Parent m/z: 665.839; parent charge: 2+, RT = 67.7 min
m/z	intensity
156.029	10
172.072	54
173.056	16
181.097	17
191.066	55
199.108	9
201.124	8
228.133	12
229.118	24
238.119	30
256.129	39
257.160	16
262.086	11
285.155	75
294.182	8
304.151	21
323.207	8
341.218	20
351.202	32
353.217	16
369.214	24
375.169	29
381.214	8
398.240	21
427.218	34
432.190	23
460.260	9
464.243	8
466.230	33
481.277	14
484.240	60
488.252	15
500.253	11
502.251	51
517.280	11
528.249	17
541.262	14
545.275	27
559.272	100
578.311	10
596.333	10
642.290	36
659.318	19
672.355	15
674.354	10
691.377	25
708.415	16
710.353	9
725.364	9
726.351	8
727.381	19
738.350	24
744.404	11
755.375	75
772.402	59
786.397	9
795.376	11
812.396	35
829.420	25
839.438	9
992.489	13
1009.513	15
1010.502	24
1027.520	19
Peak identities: 191.066 -> y2; 304.151 -> y3; 502.251 -> y5; 559.272 -> y6; 672.355 -> y7; 786.397 -> y8; 172.072 -> b2; 285.155 -> b3; 398.240 -> b4; 545.275 -> b5; 659.318 -> b6; 772.402 -> b7; 829.420 -> b8; 1027.520 -> b10; 173.056 -> y2-H2O; 484.240 -> y5-H2O; 541.262 -> y6-H2O; 381.214 -> b4-NH3; 481.277 -> b5-CH4SO; 528.249 -> b5-NH3; 642.290 -> b6-NH3; 755.375 -> b7-NH3; 812.396 -> b8-NH3; 1009.513 -> b10-H2O; 1010.502 -> b10-NH3; 257.160 -> a3; 517.280 -> a5; 744.404 -> a7; 181.097 -> int(PT-H2O); 199.108 -> int(PT); 201.124 -> int(LD-CO); 228.133 -> int(NL); 229.118 -> int(LD); 238.119 -> int(GPT-H2O); 256.129 -> int(GPT); 262.086 -> int(M[+15.9949]N); 341.218 -> int(NLL); 369.214 -> int(IGPT); 375.169 -> int(LM[+15.9949]N); 427.218 -> int(PTLD); 432.190 -> int(M[+15.9949]NIG); 488.252 -> int(NLLM[+15.9949])
Proposed peptides:
1. GNLLM[+15.9949]NIGPTLDG: near certain
PTMs: oxidation on M5
Intensity explained: 80%
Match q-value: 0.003
Source protein: Plasma alpha-L-fucosidase (FUCA2, Q9BTY2)
Position in protein: 331-343
Organism: Homo sapiens
Observed mass: 1329.663 Da
Order not shown by the fragments: G1-N2, P9-T10, D12-G13

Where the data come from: organism=Homo sapiens. Sample conditions: strain: C1R.B*07:02; material: B-lymphoblastoid cells; genotype: transfected with HLA-B*07:02; treatment: uninfected; extract: HLA class I peptides immunopurified with W6/32 antibody; fraction: pool 8. Undigested sample; no protease applied. Acquired on Q Exactive.